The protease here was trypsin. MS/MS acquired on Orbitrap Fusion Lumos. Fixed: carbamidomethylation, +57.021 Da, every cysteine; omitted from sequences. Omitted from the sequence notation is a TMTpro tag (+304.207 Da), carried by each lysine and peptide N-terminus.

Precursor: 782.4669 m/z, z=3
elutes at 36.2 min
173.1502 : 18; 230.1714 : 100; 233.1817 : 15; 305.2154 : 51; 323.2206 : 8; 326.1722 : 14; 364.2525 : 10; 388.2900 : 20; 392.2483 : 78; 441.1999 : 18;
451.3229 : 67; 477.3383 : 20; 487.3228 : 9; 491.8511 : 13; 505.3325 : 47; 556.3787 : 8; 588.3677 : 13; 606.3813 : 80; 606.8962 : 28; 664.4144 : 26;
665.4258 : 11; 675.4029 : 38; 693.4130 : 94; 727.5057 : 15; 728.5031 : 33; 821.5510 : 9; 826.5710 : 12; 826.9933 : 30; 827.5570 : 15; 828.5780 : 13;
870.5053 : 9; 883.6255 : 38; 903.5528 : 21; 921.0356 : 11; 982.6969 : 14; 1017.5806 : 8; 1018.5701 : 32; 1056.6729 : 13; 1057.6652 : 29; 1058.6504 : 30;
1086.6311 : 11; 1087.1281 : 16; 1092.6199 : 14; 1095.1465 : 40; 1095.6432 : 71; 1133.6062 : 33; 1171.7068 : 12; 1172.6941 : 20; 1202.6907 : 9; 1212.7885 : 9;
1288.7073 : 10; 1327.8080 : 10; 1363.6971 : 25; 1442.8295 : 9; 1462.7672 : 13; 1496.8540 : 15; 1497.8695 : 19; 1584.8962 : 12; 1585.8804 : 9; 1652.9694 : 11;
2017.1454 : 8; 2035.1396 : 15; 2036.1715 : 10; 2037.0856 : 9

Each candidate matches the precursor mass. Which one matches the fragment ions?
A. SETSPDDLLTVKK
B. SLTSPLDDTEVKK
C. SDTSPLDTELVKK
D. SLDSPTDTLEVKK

The answer is SLTSPLDDTEVKK, option B.

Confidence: 99%
Interpreted peaks:
* 305.22 = tag ion
* 326.17 = int. PLD
* 364.25 = a1
* 392.25 = b1
* 441.20 = int. PLDD
* 451.32 = y1
* 477.34 = a2
* 487.32 = b2-18
* 491.85 = y3(2+)
* 505.33 = b2
* 556.38 = y4(2+)
* 588.37 = b3-18
* 606.38 = b3
* 606.90 = y5(2+)
* 664.41 = y6(2+)
* 675.40 = b4-18
* 693.41 = b4
* 826.99 = y9(2+)
* 870.51 = y10(2+)
* 883.63 = y2
* 903.55 = b6
* 921.04 = y11(2+)
* 982.70 = y3
* 1018.57 = b7
* 1133.61 = b8
* 1212.79 = y5
* 1327.81 = y6
* 1363.70 = b10
* 1442.83 = y7
* 1462.77 = b11
* 1652.97 = y9